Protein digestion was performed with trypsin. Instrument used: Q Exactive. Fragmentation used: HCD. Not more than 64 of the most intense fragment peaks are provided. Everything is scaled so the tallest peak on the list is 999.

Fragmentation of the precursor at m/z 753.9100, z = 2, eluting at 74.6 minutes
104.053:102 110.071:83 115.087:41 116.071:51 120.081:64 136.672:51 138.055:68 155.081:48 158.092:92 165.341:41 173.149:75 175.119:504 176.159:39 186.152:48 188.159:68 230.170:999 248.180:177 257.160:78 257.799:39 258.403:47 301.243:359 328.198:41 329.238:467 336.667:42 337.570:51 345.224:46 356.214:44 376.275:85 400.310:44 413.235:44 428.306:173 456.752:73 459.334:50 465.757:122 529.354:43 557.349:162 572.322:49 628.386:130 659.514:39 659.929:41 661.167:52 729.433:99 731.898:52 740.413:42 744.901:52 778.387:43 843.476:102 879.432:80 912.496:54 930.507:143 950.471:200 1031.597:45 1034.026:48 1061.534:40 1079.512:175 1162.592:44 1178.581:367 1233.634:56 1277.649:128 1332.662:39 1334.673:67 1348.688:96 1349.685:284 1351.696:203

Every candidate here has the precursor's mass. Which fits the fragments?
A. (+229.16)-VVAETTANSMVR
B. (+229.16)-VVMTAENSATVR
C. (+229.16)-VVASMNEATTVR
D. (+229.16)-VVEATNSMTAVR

The answer is D. Matched b and y ion counts: 10 for A, 7 for B, 6 for C and 16 for D.

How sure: 0.99
Annotated peaks: 104.053 is immonium M | 158.092 is y1-NH3 | 175.119 is y1 | 230.170 is tag ion | 257.160 is y2-NH3 | 301.243 is a1 | 328.198 is y3-NH3 | 329.238 is b1 | 345.224 is y3 | 400.310 is a2 | 428.306 is b2 | 529.354 is a3 | 557.349 is b3 | 628.386 is b4 | 729.433 is b5 | 744.901 is parent-H2O(2+) | 778.387 is y7 | 843.476 is b6 | 879.432 is y8 | 912.496 is b7-H2O | 930.507 is b7 | 950.471 is y9 | 1079.512 is y10 | 1162.592 is b9 | 1178.581 is y11 | 1233.634 is b10